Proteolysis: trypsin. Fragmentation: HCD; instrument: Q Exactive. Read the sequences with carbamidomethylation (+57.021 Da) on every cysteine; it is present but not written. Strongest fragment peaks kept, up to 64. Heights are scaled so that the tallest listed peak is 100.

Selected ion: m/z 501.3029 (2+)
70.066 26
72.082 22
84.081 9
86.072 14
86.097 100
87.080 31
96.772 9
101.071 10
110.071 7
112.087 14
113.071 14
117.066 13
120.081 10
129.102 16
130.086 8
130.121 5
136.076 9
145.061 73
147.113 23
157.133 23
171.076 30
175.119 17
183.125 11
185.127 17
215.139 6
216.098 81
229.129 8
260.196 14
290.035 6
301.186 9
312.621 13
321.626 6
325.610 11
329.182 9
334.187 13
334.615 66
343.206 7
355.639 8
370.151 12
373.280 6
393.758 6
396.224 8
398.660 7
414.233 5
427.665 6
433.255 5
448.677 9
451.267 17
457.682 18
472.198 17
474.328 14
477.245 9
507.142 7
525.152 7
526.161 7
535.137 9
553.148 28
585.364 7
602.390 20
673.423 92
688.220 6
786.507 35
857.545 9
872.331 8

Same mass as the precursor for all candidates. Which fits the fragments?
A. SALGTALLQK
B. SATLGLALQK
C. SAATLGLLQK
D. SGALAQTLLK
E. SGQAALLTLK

Option: D; peptide: SGALAQTLLK.

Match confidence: firm
Explained peaks: 84.081: Imm-K-NH3; 86.097: Imm-L/I; 101.071: Imm-Q; 117.066: a2; 129.102: y1-H2O; 130.086: y1-NH3; 145.061: b2; 147.113: y1; 157.133: internal AL-CO; 185.127: internal AL; 215.139: internal TL; 216.098: b3; 260.196: y2; 301.186: a4; 329.182: b4; 373.280: y3; 393.758: y7^2; 414.233: internal LAQT; 474.328: y4; 585.364: y5-NH3; 602.390: y5; 673.423: y6; 786.507: y7; 857.545: y8